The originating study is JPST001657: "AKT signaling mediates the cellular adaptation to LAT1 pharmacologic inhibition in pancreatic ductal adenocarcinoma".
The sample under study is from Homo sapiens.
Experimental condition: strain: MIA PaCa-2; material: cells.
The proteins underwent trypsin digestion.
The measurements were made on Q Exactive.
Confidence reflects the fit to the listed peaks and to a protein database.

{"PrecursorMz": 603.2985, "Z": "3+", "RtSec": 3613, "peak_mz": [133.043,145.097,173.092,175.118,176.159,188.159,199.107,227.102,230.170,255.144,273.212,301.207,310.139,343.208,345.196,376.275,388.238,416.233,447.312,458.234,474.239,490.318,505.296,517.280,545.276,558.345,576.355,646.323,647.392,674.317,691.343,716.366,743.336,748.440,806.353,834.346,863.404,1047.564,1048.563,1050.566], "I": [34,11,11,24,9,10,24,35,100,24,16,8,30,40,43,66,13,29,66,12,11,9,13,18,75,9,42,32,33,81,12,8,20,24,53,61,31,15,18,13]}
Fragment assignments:
  133.043 Imm-C(cam)
  145.097 int(TA-CO)
  173.092 int(TA)
  199.107 int(PE-CO)
  227.102 int(PE)
  230.170 tag ion
  345.196 b1
  376.275 y1
  388.238 a2
  416.233 b2
  447.312 y2
  517.280 a3
  545.276 b3
  558.345 y3-H2O
  576.355 y3
  646.323 a4
  647.392 y4
  674.317 b4
  748.440 y5
  806.353 a5
  834.346 b5
Possible peptides:
1. (tmt)-DAEEC(cam)PETAEAK(tmt) 99%
PTMs: a TMT 6/10/11-plex tag on the N-terminus, carbamidomethylation on C5 and a TMT 6/10/11-plex tag on K12
Mass error: +1.4 ppm
Share of listed intensity explained: 73%
From protein: Serine/threonine-protein phosphatase 6 regulatory subunit 3 (PPP6R3, Q5H9R7)
Location: 832-843
Taxon: Homo sapiens
Order taken from the database: P6-E7